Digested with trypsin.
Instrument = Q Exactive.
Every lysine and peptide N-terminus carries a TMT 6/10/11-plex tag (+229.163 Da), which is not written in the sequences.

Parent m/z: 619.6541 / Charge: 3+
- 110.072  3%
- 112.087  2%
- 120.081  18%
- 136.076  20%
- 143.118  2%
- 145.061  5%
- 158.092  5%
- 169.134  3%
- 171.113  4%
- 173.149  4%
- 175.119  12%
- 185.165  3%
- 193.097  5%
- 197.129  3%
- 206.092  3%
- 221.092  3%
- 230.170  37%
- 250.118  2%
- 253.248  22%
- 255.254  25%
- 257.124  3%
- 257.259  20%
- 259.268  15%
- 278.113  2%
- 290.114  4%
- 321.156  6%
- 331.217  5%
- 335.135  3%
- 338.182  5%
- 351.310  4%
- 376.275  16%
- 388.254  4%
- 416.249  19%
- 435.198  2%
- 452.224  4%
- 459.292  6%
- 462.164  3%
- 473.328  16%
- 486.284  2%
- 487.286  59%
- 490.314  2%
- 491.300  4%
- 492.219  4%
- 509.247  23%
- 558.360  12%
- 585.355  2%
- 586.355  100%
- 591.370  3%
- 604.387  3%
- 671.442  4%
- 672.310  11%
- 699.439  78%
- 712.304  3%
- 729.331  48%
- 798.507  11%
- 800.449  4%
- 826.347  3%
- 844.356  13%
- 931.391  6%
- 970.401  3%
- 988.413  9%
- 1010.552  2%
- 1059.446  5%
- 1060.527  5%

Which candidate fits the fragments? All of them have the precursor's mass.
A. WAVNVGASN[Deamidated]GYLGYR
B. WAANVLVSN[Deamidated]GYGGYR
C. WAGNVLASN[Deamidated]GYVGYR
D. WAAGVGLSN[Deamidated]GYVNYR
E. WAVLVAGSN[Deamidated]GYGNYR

Option E: WAVLVAGSN[Deamidated]GYGNYR.

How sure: high
Marked peaks:
112.087	imm R-NH3
136.076	imm Y
143.118	int. AV-CO
145.061	int. GS
158.092	y1-NH3
171.113	int. AV
175.119	y1
193.097	int. GY-CO
221.092	int. GY
230.170	whole tag
250.118	int. NY-CO
278.113	int. NY
321.156	y2-NH3
335.135	int. YGN
338.182	y2
388.254	a1
416.249	b1
435.198	y3-NH3
452.224	y3
459.292	a2
487.286	b2
492.219	y4-NH3
509.247	y4
558.360	a3
586.355	b3
671.442	a4
672.310	y5
699.439	b4
712.304	y6-NH3
729.331	y6
798.507	b5
844.356	y7
931.391	y8
970.401	y9-H2O
988.413	y9
1059.446	y10